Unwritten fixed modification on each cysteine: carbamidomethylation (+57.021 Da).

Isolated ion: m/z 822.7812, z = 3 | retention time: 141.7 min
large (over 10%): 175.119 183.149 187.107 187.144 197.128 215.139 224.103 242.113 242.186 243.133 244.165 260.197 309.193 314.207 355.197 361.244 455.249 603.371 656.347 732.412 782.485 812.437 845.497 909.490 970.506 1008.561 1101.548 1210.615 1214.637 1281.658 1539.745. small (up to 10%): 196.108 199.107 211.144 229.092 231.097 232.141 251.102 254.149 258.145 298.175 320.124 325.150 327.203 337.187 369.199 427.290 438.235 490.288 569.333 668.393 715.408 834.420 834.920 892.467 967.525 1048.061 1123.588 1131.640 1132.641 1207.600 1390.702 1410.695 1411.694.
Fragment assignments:
b3-H2O	242.113
y2-H2O	242.186
y2	260.197
internal TLV	314.207
b4-H2O	355.197
y3	361.244
internal ITLV	427.290
y4	490.288
b6-H2O	569.333
y5	603.371
b7-H2O	668.393
y6	732.412
y14^2	834.420
y14^2 isotope	834.920
y7	845.497
y8	1008.561
y9	1123.588
y10	1210.615
y11	1281.658
y12	1410.695
y12 isotope	1411.694
y13	1539.745
Top hit: GTTITLVLKEEASDYLELETIK
Certainty: 0.99
Mods: none
Elemental formula: C110H184N24O39
Calculated mass: 2465.3153 Da
Share of listed intensity explained: 39%
Bond coverage: 13 of 21
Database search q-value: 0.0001
Observed mass: 2465.322 Da

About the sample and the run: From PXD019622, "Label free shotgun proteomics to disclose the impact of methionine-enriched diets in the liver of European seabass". The sample under study is from Dicentrarchus labrax. Sample conditions: material: liver; time: 85 days of feeding. The digesting enzyme was trypsin. The mass spectrometer used for acquisition was Q Exactive.